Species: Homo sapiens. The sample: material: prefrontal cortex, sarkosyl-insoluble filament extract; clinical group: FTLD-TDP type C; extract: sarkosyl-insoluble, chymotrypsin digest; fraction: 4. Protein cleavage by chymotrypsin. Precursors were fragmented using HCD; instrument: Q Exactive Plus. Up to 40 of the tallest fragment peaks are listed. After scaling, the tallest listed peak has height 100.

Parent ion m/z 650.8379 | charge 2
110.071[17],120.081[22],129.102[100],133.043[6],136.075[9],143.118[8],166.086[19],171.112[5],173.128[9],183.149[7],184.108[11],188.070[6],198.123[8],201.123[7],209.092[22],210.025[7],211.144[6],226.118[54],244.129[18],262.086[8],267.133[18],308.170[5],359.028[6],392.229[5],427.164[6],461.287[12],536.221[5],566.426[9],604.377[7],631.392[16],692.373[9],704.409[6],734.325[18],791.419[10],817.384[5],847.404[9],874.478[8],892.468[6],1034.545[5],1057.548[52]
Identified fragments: 110.07 immonium H, 120.08 immonium F, 133.04 immonium C(cam), 143.12 internal GL-CO, 166.09 y1, 171.11 internal GL, 183.15 internal PI-CO, 211.14 internal PI, 226.12 b2-H2O, 244.13 b2, 262.09 internal C[Carbamidomethyl]T, 267.13 y2, 308.17 internal LHG, 427.16 y3, 461.29 internal PILH, 631.39 internal PILHGL, 704.41 b6, 734.33 y6, 847.40 y7, 1034.55 b9, 1057.55 y9
Candidate: DKPILHGLC[Carbamidomethyl]TF
Conf.: 99%
Also possible: none
Mods: carbamidomethylation on C9 | Calculated mass: 1299.6645 Da | Mass error: -2.5 ppm | Bond coverage: 7 of 10 | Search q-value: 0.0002 | Protein: Peroxisomal multifunctional enzyme type 2 (HSD17B4, P51659) | Taxon: Homo sapiens | Neutral mass: 1299.661 Da